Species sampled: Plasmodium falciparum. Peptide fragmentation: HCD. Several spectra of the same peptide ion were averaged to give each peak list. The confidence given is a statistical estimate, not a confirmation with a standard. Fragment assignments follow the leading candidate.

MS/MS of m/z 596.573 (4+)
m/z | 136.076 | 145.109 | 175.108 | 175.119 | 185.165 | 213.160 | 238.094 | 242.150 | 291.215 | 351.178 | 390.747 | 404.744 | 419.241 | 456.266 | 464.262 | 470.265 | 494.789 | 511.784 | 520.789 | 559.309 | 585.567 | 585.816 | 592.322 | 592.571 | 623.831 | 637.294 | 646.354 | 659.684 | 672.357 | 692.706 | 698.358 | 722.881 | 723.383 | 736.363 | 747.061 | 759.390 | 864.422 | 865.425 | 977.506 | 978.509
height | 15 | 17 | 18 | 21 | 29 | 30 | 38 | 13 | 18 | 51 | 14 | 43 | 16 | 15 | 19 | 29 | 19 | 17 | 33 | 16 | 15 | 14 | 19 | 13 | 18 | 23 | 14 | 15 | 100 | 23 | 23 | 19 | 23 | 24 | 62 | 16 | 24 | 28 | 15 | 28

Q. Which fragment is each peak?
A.
175.119,y1 +R
419.241,y3 +PF
494.789,y8²⁺
559.309,y9²⁺ +E
623.831,y10²⁺ +E
672.357,y11²⁺ +P
722.881,y12²⁺ +T
659.684,y15³⁺ +K(itraq4)EM
692.706,y16³⁺ +V
404.744,b4²⁺
470.265,b5²⁺ +M
520.789,b6²⁺ +T
698.358,b9²⁺ +PEE
759.390,y6-NH3
511.784,b6-H2O²⁺
592.322,prec-NH3⁴⁺
185.165,internal-IV-CO
213.160,internal-IV
136.076,Y immonium
145.109,tag ion
592.571,prec-NH3⁴⁺+i
723.383,y12²⁺+i

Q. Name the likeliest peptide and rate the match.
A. (itraq4)-YVK(itraq4)EMTPEEIVNSRPFR
Probability: 0.99

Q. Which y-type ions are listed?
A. y1, y3, y8, y9, y10, y11, y12, y15 and y16.

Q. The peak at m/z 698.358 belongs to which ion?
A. The ion b9²⁺ gives the peak at m/z 698.358; it corresponds to the first 9 residues (YVKEMTPEE), charge 2+.

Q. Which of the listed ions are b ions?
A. b4, b5, b6 and b9.

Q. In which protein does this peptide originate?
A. DNA/RNA-binding protein ALBA1 (ALBA1, Q8IAX8), residues 124 to 140.